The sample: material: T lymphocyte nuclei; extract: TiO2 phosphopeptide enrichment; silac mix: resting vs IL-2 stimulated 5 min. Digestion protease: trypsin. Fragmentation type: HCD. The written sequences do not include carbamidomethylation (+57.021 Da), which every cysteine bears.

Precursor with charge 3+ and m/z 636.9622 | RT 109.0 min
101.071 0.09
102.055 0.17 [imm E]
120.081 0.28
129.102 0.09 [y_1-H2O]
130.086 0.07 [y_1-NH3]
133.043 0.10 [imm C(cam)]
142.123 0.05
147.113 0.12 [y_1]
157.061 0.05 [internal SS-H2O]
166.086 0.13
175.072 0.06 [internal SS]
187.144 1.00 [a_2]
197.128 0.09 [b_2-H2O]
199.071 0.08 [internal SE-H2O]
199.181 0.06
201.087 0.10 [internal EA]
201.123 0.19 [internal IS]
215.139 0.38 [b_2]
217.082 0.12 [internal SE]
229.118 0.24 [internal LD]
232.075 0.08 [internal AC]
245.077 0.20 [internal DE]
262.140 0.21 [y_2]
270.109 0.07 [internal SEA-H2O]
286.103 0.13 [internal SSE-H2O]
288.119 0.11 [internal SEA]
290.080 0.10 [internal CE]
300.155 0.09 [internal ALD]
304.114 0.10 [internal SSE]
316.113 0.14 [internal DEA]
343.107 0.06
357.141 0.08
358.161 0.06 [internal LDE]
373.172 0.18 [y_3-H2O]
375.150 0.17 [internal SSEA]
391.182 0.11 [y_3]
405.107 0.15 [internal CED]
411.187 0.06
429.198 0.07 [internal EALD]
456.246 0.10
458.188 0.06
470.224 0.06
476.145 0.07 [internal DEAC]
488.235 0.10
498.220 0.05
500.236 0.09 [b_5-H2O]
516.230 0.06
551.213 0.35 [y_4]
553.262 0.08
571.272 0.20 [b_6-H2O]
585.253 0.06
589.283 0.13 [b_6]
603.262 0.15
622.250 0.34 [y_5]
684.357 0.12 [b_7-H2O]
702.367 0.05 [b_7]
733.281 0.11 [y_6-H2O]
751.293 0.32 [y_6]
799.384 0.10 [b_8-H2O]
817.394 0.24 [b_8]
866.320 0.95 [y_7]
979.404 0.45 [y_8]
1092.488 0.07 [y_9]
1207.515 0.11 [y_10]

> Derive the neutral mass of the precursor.
Multiplying (m/z − 1.00728) by 3 gives a neutral mass of 1907.865 Da.

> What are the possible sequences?
TISSEALDILDEACEDK, probability 99%

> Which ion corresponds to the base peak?
Peak m/z 187.144 -> a_2: the first 2 residues (TI), charge 1+, minus CO.

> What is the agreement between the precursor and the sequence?
By calculation the m/z is 636.9629, which means an error of -1.2 ppm.

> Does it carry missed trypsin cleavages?
Zero.

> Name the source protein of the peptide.
Rapamycin-insensitive companion of mTOR (RICTOR, Q6R327), residues 765 to 781.